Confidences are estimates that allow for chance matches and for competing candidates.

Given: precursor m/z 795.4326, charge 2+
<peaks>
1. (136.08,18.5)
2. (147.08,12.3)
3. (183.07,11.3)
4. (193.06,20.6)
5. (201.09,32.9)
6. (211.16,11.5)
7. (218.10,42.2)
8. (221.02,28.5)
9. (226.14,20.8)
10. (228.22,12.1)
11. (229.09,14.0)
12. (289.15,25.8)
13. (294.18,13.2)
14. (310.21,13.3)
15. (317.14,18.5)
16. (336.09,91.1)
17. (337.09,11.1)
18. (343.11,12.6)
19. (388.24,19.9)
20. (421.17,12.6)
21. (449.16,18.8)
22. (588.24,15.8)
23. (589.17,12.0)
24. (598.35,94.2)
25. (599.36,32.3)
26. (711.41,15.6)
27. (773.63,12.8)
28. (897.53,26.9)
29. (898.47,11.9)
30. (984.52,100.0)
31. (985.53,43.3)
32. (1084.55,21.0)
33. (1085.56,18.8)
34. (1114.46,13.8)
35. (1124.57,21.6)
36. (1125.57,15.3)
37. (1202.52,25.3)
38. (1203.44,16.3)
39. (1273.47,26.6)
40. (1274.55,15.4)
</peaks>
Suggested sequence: GYDLR(+0.98)SDAIPIVAAK, 90%
Modified residues: citrullination on R5
Elemental formula: C71H116N18O23
Precursor error: +2.9 ppm
Explained intensity: 74%
Backbone bonds with an ion: 11 of 14
Protein's organism: Homo sapiens
Order not shown by the fragments: G1-Y2, D7-A8, P10-I11
Explained peaks: 984.52 y10+, 598.35 y6+, 336.09 b3+, 985.53 y10+ iso1, 218.10 y2+, 201.09 y2-NH3+, 599.36 y6+ iso1, 221.02 b2+, 897.53 y9+, 289.15 y3+, 1202.52 b11+, 1124.57 y11-NH3+, 193.06 a2+, 388.24 y4+, 449.16 b4+, 136.08 Y immonium, 1203.44 b11+ iso1, 588.24 b5-H2O+, 711.41 y7+, 1125.57 y11-NH3+ iso1, 421.17 a4+, 147.08 y1+, 898.47 y9+ iso1

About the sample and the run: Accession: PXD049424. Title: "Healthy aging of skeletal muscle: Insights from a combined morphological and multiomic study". The sample was obtained from Homo sapiens. Proteolysis was carried out with trypsin. MS2 spectra: HCD, acquired on Orbitrap Fusion Lumos. The fragment scans are low resolution (about ±0.5 m/z).